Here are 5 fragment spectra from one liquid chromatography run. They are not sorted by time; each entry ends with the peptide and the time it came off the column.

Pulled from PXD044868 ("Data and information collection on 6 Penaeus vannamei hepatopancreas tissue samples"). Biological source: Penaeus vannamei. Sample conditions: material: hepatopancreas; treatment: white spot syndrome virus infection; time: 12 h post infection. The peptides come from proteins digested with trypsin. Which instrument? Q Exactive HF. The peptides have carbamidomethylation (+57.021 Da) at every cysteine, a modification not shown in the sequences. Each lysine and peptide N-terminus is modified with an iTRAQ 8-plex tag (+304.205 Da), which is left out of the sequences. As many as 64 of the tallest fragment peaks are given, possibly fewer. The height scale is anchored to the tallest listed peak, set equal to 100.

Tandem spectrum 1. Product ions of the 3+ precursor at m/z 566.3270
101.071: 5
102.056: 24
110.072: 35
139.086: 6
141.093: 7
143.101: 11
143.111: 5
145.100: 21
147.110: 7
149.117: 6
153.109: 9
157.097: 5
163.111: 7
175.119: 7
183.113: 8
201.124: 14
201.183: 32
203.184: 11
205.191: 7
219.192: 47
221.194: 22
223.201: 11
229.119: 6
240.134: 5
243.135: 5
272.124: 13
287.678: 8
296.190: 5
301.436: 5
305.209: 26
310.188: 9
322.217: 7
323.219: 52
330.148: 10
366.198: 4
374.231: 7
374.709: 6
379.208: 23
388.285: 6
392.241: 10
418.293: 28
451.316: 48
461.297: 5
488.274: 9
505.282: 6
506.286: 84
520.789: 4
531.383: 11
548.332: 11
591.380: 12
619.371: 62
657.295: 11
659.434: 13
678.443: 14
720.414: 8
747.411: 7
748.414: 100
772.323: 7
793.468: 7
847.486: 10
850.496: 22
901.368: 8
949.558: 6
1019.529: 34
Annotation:
102.056	immonium E
157.097	VG internal
201.124	EV-CO internal
229.119	EV internal
243.135	IE internal
272.124	VGD internal
305.209	tag ion
392.241	b1
451.316	y1
488.274	b2-H2O
506.286	b2
548.332	y2-NH3
591.380	a3
619.371	b3
678.443	y3
720.414	a4
748.414	b4
793.468	y4
847.486	b5
850.496	y5
949.558	y6
1019.529	b7
Putative peptide: SNIEVGDLNK (near certain)
RT (min): 32.4

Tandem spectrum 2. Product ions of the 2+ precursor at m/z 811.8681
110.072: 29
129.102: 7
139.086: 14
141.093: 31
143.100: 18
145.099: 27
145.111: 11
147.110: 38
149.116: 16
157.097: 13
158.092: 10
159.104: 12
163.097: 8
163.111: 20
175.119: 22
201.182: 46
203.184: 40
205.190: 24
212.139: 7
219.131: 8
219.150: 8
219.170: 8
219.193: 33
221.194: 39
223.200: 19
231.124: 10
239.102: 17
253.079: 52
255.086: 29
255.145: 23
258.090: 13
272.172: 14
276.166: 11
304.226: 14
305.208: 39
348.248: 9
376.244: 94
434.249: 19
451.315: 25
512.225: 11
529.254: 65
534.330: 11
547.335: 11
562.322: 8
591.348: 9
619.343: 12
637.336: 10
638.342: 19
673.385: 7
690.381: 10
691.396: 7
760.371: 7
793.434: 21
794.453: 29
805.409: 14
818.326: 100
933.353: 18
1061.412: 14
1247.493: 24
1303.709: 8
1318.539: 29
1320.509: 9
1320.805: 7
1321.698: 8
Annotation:
158.092	y1-NH3
175.119	y1
255.145	y2-NH3
272.172	y2
348.248	a1
376.244	b1
512.225	y4-NH3
529.254	y4
534.330	a2
562.322	b2
591.348	a3
619.343	b3
690.381	b4
805.409	b5
818.326	y6
933.353	y7
1061.412	y9
1247.493	y10
Putative peptide: AWGAN[+0.9840]CEPCPR (near certain)
RT (min): 28.6

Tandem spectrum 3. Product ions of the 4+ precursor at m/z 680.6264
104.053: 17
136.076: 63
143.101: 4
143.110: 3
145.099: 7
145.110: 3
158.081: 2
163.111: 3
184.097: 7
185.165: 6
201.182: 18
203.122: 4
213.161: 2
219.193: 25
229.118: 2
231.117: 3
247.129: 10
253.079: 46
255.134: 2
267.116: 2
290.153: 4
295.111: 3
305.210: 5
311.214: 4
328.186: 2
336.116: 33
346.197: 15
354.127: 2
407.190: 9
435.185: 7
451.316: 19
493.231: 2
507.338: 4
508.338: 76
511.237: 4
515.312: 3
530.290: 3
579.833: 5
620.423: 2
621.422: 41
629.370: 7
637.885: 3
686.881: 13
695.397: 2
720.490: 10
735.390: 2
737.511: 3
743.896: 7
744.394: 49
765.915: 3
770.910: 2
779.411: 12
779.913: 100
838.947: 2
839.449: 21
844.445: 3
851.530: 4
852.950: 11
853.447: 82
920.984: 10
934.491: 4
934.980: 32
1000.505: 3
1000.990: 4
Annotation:
104.053	immonium M
136.076	immonium Y
185.165	VI-CO internal
203.122	MV-CO internal
213.161	VI internal
229.118	EV internal
231.117	MV internal
267.116	YM-CO internal
295.111	YM internal
305.210	tag ion
311.214	y3^2
451.316	y1
508.338	y2
515.312	b3^2
579.833	b4^2
621.422	y3
629.370	b5^2
686.881	b6^2
720.490	y4
735.390	b7-H2O^2
737.511	b1
744.394	b7^2
770.910	b8-H2O^2
779.913	b8^2
844.445	b9-H2O^2
851.530	y5
853.447	b9^2
934.980	b10^2
1000.505	b11^2
Putative peptide: KYEEVDDAFYMVIGK (near certain)
RT (min): 53.2

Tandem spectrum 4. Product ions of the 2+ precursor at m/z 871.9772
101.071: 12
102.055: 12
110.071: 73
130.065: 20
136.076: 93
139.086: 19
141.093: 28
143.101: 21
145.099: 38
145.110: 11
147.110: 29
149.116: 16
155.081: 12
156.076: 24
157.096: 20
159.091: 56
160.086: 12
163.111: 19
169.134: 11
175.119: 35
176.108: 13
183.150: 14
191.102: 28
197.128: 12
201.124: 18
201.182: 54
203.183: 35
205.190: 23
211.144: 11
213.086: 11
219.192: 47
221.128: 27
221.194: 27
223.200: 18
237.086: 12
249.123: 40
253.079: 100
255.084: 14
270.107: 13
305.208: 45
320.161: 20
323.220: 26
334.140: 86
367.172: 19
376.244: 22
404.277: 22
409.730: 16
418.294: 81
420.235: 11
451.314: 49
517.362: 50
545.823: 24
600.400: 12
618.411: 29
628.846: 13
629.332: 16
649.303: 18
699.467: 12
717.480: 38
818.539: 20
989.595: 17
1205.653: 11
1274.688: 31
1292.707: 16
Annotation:
191.102	y2
320.161	y3-H2O
418.294	b1
517.362	b2
600.400	b3-H2O
618.411	b3
699.467	b4-H2O
717.480	b4
818.539	b5
989.595	b7
1205.653	b9
1274.688	b10-H2O
1292.707	b10
Putative peptide: IVTVTGNTDSIFTA (near certain)
RT (min): 53.3

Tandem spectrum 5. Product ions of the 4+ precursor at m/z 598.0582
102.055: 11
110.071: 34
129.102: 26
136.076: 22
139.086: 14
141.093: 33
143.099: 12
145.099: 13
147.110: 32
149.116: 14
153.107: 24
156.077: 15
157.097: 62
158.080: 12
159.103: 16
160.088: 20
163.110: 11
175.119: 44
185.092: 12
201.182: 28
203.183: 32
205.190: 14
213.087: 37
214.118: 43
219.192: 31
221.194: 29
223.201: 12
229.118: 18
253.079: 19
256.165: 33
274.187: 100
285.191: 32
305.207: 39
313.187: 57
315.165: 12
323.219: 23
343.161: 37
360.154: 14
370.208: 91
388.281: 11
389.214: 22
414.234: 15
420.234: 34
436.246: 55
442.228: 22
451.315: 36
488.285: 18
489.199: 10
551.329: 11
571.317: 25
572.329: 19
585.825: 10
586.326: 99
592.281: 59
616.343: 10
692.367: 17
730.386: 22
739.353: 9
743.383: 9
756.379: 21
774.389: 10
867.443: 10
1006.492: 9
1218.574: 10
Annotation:
102.055	immonium E
175.119	y1
274.187	y2
343.161	QVD internal
360.154	PDF internal
389.214	y3
420.234	b1
442.228	QVDV internal
488.285	y4
489.199	PDFE internal
586.326	b5^2
592.281	b3
616.343	y5
692.367	b7^2
730.386	y6
739.353	b4
1006.492	y8
1218.574	y10
Putative peptide: DGDFKPDFENQVDVR (near certain)
RT (min): 37.4